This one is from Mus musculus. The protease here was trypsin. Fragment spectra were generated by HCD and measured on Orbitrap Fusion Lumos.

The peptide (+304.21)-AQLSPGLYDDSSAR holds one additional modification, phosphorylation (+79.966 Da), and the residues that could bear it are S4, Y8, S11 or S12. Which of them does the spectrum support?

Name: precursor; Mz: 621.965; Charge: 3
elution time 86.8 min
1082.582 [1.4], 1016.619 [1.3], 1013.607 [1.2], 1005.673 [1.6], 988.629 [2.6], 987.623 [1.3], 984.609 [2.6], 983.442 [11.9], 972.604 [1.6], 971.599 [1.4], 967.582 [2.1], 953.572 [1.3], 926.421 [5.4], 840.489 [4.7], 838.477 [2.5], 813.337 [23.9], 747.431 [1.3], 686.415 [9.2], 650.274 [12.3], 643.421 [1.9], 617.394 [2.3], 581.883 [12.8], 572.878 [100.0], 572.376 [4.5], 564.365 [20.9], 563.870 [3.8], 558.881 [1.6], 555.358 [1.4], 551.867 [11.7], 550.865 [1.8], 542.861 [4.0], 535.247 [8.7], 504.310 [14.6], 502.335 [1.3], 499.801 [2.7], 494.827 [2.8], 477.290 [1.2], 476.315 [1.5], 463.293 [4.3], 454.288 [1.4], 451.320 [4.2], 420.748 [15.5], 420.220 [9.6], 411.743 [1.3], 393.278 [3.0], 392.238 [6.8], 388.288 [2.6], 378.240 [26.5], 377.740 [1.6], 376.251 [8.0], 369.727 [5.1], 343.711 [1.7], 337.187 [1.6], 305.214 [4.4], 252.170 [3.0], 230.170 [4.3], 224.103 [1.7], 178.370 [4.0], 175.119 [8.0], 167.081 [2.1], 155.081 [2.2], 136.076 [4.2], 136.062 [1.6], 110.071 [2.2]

The modification is on S4: (+304.21)-AQLS(+79.97)PGLYDDSSAR. The assignment to S4 agrees with y7 at 813.337, y8 at 926.421 and y9 at 983.442, while the assignment to Y8 does not. y6 at 650.274, y7 at 813.337 and y9 at 983.442 can be explained by S4 but not by S11. The signal assigned to y6 at 650.274, y7 at 813.337 and y9 at 983.442 is compatible with S4 and not with S12.

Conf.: 99%
Peak assignments: 813.337 y7, 504.310 b2, 650.274 y6, 983.442 y9, 420.220 y4, 686.415 b4-H3PO4, 535.247 y5, 175.119 y1, 376.251 b1, 926.421 y8, 840.489 b6-H3PO4, 305.214 intact tag, 136.076 immonium Y, 617.394 b3, 476.315 a2, 953.572 b7-H3PO4